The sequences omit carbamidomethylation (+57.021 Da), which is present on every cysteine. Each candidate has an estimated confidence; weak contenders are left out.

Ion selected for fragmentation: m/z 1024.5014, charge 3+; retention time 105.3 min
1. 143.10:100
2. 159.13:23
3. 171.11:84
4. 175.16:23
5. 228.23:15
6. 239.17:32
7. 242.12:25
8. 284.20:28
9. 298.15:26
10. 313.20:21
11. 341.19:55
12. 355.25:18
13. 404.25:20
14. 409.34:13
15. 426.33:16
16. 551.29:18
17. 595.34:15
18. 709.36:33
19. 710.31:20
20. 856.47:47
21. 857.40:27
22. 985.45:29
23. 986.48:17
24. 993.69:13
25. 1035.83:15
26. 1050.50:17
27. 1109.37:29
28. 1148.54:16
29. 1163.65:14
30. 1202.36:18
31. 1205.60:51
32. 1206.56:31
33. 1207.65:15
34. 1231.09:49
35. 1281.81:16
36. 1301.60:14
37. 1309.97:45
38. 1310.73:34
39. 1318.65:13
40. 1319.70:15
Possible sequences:
  AVLGLGTGWFELEHDQLGYEFGTFTQR | 0.99
Mods: none; Monoisotopic mass: 3070.4825 Da; Error: -0.0 ppm; Intensity explained: 74%; Cleavages seen: 15 of 26; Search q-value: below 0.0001; Source protein: Luciferase-like oxidoreductase (MSMEI_3535, I7FMR4); Protein positions: 108-134; Protein's organism: Mycolicibacterium smegmatis; Order not shown by the fragments: A1-V2, G6-W9, E11-Q16, G22-T23, T25-Q26
Peak identities: a2+ = 143.10, W immonium = 159.13, b2+ = 171.11, y1+ = 175.16, b3+ = 284.20, a4+ = 313.20, b4+ = 341.19, y6++ = 355.25, y3+ = 404.25, a5+ = 426.33, y4+ = 551.29, b7-NH3+ = 595.34, y6+ = 709.36, y6+ iso1 = 710.31, y7+ = 856.47, y7+ iso1 = 857.40, y8+ = 985.45, y8+ iso1 = 986.48, y17++ = 1035.83, y18++ = 1109.37, y9+ = 1148.54, y19++ or b22-NH3++ = 1202.36, y10+ = 1205.60, y10+ iso1 = 1206.56, y11-NH3+ = 1301.60, y22++ = 1309.97, y11+ = 1318.65

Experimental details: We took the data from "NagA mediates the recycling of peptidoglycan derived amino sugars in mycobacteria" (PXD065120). Source organism: Mycolicibacterium smegmatis. The sample: material: whole cells; medium: Middlebrook 7H9; time: mid-exponential phase (OD600 0.8); genotype: nagA deletion mutant. Proteins were proteolysed with trypsin. Note that the instrument was Orbitrap Fusion. The fragment scans are low resolution (about ±0.5 m/z).